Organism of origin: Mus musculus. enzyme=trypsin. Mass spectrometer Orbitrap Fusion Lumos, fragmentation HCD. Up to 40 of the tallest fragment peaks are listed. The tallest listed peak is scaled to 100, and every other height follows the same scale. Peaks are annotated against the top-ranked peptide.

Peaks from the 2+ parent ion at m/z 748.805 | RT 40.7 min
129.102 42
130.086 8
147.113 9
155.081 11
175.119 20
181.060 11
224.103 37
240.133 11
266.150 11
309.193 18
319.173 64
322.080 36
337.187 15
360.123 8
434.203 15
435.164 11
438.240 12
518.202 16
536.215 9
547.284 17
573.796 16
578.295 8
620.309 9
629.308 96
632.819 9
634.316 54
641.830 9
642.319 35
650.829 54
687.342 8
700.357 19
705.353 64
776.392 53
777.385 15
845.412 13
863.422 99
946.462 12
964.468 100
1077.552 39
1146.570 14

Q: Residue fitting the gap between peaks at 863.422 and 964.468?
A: They sit 101.046 apart, and that matches threonine (T) (residue mass 101.048).

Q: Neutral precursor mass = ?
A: With 1.00728 as the proton mass, (m/z − 1.00728) × 2 = 1495.595 Da.

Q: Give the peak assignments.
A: [(175.119, "y1"), (319.173, "y3"), (434.203, "y4"), (547.284, "y5"), (634.316, "y6"), (705.353, "y7"), (776.392, "y8"), (863.422, "y9"), (964.468, "y10"), (1077.552, "y11"), (687.342, "y7-H2O"), (845.412, "y9-H2O"), (946.462, "y10-H2O"), (1146.570, "y12-H3PO4"), (573.796, "y12-H3PO4(2+)"), (155.081, "b2-H3PO4"), (322.080, "b3-H3PO4"), (435.164, "b4-H3PO4"), (536.215, "b5-H3PO4")]

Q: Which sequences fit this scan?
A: T(+79.97)AS(+79.97)LTSAASIDGSR, probability 99%

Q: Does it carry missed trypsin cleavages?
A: None present.